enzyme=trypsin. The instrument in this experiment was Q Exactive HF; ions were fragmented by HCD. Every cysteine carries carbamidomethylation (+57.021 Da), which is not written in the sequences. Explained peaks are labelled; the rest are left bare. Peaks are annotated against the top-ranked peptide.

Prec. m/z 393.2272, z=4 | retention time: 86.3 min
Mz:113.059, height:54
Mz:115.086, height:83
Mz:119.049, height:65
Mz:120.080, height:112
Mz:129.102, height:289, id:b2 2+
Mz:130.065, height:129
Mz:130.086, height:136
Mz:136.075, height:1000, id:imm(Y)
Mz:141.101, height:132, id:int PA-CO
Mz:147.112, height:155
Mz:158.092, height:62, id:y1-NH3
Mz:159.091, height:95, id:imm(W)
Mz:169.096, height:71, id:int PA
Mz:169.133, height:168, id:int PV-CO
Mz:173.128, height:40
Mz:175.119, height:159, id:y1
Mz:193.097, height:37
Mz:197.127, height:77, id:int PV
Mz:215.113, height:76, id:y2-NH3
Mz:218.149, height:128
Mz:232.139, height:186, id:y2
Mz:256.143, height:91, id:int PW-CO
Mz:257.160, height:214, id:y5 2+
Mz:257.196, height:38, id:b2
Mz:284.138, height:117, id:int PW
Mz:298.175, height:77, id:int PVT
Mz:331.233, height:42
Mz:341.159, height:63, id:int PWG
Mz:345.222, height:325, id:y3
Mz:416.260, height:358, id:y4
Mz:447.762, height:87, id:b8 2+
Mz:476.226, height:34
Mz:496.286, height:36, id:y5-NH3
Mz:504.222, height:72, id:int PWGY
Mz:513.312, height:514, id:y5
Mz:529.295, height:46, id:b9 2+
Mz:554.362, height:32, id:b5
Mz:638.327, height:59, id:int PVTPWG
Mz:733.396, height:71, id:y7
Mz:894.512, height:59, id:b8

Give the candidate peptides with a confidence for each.
KKPVTPWGYPALGR 99%

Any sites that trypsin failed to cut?
Yes: after K1 (1 in all).

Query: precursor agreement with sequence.
The error is -1.9 ppm, given a calculated m/z of 393.2280.

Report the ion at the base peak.
The peak at m/z 136.075 is the ion imm(Y), which here means the immonium ion of tyrosine.

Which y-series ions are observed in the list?
y1, y2, y3, y4, y5 and y7.